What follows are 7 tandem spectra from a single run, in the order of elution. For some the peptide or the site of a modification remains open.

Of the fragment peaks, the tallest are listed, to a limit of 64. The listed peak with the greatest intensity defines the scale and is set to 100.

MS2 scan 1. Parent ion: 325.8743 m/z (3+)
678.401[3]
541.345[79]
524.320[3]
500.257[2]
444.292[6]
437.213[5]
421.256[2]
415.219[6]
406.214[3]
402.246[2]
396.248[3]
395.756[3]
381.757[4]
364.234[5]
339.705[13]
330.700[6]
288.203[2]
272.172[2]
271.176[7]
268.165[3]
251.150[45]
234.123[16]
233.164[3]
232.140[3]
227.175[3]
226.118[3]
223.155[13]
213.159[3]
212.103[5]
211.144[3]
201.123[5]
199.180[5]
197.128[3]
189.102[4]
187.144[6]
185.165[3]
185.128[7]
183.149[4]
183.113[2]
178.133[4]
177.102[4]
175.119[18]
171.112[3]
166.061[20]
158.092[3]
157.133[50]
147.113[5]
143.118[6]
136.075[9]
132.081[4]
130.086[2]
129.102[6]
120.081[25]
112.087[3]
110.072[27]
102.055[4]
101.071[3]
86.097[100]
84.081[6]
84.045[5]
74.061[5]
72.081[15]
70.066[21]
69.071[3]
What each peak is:
* 175.119 = y1
* 444.292 = y4
* 541.345 = y5
* 271.176 = y5++
* 678.401 = y6
* 339.705 = y6++
* 396.248 = y7++
* 185.128 = b2
* 158.092 = y1-NH3
* 524.320 = y5-NH3
* 157.133 = a2
* 143.118 = internal GL-CO
* 171.112 = internal GL
* 185.165 = internal LV-CO
* 199.180 = internal IL-CO
* 213.159 = internal LV
* 223.155 = internal LH-CO
* 227.175 = internal IL
* 251.150 = internal LH
* 268.165 = internal PGL
* 364.234 = internal ILH
* 70.066 = imm P
* 72.081 = imm V
* 86.097 = imm L/I
* 110.072 = imm H
* 112.087 = imm R-NH3
Likeliest peptide: AILHPGLVR
Match confidence: very strong
Backbone bonds with an ion: 5 of 8 | Neutral mass: 974.601 Da

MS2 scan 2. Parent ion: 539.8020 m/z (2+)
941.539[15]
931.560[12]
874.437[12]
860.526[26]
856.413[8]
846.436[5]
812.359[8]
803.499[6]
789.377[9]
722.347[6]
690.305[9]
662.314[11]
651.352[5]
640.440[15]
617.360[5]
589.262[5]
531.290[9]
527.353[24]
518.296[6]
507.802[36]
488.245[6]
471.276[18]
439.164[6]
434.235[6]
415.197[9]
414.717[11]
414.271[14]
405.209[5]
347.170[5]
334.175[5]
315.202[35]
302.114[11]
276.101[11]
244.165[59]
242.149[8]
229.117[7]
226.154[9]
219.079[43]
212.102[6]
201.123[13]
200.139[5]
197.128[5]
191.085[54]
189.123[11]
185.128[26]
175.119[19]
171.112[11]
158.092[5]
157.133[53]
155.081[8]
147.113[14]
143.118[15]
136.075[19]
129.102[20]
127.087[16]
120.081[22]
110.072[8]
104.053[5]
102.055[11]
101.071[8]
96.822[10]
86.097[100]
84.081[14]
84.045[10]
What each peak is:
* 147.113 = y1
* 244.165 = y2
* 315.202 = y3
* 414.271 = y4
* 527.353 = y5
* 640.440 = y6
* 803.499 = y7
* 860.526 = y8
* 931.560 = y9
* 219.079 = b2
* 276.101 = b3
* 439.164 = b4
* 129.102 = y1-H2O
* 226.154 = y2-H2O
* 155.081 = b2-CH4SO
* 212.102 = b3-CH4SO
* 191.085 = a2
* 507.802 = precursor-CH4SO++
* 531.290 = precursor-NH3++
* 143.118 = internal VA-CO
* 171.112 = internal VA
* 334.175 = internal GYI
* 405.209 = internal AGYI
* 84.081 = imm K-NH3
* 86.097 = imm L/I
* 104.053 = imm M
* 136.075 = imm Y
Likeliest peptide: M(ox)AGYILVAPK
Match confidence: very strong
Backbone bonds with an ion: 9 of 9 | Neutral mass: 1077.589 Da

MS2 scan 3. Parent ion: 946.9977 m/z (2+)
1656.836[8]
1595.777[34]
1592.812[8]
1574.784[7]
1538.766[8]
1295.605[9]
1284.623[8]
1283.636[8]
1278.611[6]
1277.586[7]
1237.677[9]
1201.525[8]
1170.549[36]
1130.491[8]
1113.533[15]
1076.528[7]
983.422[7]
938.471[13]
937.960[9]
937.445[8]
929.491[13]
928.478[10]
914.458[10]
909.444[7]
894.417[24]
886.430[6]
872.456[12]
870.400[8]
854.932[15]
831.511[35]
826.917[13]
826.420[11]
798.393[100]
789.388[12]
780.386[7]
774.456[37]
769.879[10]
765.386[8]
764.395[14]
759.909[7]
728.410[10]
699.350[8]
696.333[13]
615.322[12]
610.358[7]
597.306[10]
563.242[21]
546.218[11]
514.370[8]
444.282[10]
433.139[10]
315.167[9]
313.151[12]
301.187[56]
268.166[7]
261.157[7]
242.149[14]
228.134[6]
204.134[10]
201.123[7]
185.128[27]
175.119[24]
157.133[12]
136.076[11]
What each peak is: no ion series assigned
Likeliest peptide: no reliable match
Neutral mass: 1891.981 Da

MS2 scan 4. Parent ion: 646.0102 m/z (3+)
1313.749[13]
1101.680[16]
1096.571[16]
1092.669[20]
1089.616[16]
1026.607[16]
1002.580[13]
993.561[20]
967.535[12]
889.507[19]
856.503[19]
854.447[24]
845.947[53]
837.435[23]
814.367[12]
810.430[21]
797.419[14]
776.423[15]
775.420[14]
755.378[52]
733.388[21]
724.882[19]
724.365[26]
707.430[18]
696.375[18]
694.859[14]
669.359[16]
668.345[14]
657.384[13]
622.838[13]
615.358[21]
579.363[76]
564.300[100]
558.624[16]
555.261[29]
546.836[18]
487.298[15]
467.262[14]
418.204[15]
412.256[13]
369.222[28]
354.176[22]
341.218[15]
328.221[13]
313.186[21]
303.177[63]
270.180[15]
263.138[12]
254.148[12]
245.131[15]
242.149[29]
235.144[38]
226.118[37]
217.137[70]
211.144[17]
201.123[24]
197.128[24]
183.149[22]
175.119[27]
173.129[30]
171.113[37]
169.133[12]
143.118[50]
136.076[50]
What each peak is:
* 175.119 = y1
* 303.177 = y2
* 418.204 = y3
* 555.261 = y4
* 668.345 = y5
* 755.378 = y6
* 854.447 = y7
* 967.535 = y8
* 1096.571 = y9
* 669.359 = y11++
* 733.388 = y12++
* 797.419 = y13++
* 845.947 = y14++
* 564.300 = y14+++
* 245.131 = b2
* 724.882 = y12-NH3++
* 217.137 = a2
* 354.176 = internal PQQ
* 467.262 = internal LPQQ
* 724.365 = internal PQQLQE
Likeliest peptide: MLPQQLQELVSLHDQR via the M+1 peak
Match confidence: very strong
Backbone bonds with an ion: 13 of 15 | Neutral mass: 1935.009 Da (M+1 peak)

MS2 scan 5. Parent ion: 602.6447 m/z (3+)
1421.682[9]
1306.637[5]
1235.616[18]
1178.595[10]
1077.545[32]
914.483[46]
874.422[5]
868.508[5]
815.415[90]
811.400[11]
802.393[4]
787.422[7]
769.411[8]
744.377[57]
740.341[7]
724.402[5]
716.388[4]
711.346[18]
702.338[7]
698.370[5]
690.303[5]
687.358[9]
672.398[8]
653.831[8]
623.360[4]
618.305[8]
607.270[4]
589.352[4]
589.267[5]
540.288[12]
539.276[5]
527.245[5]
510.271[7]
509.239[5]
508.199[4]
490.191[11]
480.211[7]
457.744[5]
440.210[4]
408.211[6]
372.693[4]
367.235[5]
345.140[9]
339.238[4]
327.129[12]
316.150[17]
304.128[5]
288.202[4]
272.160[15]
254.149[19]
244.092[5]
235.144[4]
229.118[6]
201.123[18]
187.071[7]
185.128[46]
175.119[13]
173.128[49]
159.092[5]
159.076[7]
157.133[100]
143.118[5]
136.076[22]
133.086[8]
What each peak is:
* 175.119 = y1
* 288.202 = y2
* 540.288 = y4
* 687.358 = y5
* 744.377 = y6
* 372.693 = y6++
* 815.415 = y7
* 408.211 = y7++
* 914.483 = y8
* 457.744 = y8++
* 1077.545 = y9
* 539.276 = y9++
* 1178.595 = y10
* 1235.616 = y11
* 618.305 = y11++
* 653.831 = y12++
* 1421.682 = y13
* 711.346 = y13++
* 811.400 = y15++
* 185.128 = b2
* 272.160 = b3
* 702.338 = y13-H2O++
* 802.393 = y15-H2O++
* 254.149 = b3-H2O
* 367.235 = b4-H2O
* 874.422 = b9-H2O
* 157.133 = a2
* 159.076 = internal GT
* 173.128 = internal LS-CO
* 187.071 = internal DA
* 201.123 = internal LS
* 229.118 = internal ID
* 244.092 = internal DAG
* 316.150 = internal SID
* 345.140 = internal DAGT
* 136.076 = imm Y
Likeliest peptide: ALSIDAGTYVAGFS(fo)HLR
Match confidence: strong
Backbone bonds with an ion: 14 of 16 | Neutral mass: 1804.912 Da

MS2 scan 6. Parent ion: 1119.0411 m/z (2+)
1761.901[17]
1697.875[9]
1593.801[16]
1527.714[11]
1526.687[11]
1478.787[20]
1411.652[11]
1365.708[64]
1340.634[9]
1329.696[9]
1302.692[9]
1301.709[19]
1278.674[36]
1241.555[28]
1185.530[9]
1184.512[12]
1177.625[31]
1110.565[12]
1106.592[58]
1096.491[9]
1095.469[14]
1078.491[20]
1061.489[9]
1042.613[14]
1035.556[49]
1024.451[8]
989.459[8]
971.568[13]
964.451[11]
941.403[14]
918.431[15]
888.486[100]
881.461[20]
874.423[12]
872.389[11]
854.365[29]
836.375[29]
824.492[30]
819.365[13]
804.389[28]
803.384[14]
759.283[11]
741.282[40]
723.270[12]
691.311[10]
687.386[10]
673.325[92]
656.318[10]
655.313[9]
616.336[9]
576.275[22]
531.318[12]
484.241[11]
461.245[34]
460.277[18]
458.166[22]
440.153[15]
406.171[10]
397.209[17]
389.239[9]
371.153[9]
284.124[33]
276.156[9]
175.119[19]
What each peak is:
* 276.156 = y2
* 389.239 = y3
* 460.277 = y4
* 531.318 = y5
* 888.486 = y8
* 1035.556 = y9
* 1106.592 = y10
* 1177.625 = y11
* 1278.674 = y12
* 1365.708 = y13
* 1478.787 = y14
* 1593.801 = y15
* 1761.901 = y17
* 881.461 = y17++
* 759.283 = b7
* 872.389 = b8
* 824.492 = y8-CH4SO
* 1301.709 = y13-CH4SO
* 458.166 = b4-H2O
* 741.282 = b7-H2O
* 854.365 = b8-H2O
* 941.403 = b9-H2O
* 1184.512 = b12-H2O
* 284.124 = internal PAD
* 397.209 = internal PADL
* 484.241 = internal PADLS
Likeliest peptide: SWS(fo)SPADLSTAAFPM(ox)LAALEK
Match confidence: very weak
Other candidates: SWSS(fo)PADLSTAAFPM(ox)LAALEK - very weak; S(fo)WSSPADLSTAAFPM(ox)LAALEK - very weak
Neutral mass: 2236.068 Da

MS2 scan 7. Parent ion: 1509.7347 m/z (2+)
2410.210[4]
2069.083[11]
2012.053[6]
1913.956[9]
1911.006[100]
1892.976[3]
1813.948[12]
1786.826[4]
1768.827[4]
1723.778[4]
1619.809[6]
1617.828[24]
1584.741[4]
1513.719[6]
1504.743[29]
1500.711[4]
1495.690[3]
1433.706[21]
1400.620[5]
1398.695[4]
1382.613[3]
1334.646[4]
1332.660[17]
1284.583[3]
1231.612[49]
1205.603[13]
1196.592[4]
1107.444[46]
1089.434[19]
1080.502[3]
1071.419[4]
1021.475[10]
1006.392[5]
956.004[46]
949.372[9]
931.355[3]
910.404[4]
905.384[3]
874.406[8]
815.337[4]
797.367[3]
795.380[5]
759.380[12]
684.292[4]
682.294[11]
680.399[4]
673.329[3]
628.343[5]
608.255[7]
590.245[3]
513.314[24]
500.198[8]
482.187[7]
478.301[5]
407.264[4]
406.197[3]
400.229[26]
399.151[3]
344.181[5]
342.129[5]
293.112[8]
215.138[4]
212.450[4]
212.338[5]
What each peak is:
* 400.229 = y3
* 513.314 = y4
* 628.343 = y5
* 759.380 = y6
* 874.406 = y7
* 1021.475 = y8
* 1231.612 = y10
* 1332.660 = y11
* 1433.706 = y12
* 1504.743 = y13
* 1617.828 = y14
* 1813.948 = y16
* 1911.006 = y17
* 956.004 = y17++
* 2012.053 = y18
* 2069.083 = y19
* 2410.210 = y22
* 1205.603 = y22++
* 293.112 = b2
* 406.197 = b3
* 608.255 = b5
* 949.372 = b8
* 1006.392 = b9
* 1107.444 = b10
* 1400.620 = b13
* 1584.741 = b15
* 1786.826 = b17
* 1892.976 = y17-H2O
* 1196.592 = y22-H2O++
* 590.245 = b5-H2O
* 1089.434 = b10-H2O
* 1382.613 = b13-H2O
* 1495.690 = b14-H2O
* 1768.827 = b17-H2O
* 1500.711 = precursor-NH3++
* 342.129 = internal PDE
* 399.151 = internal PDEG
* 407.264 = internal PPVL
* 478.301 = internal PPVLA
* 500.198 = internal PDEGT
Likeliest peptide: YELSDPDEGTPPVLATTPIFDMDLPQR via the M+1 peak
Match confidence: very strong
Backbone bonds with an ion: 18 of 26 | Neutral mass: 3017.455 Da (M+1 peak)

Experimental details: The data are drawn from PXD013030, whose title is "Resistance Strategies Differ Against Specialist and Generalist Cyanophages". The peptides come from proteins digested with trypsin. Note that the data were acquired on Q Exactive with HCD fragmentation.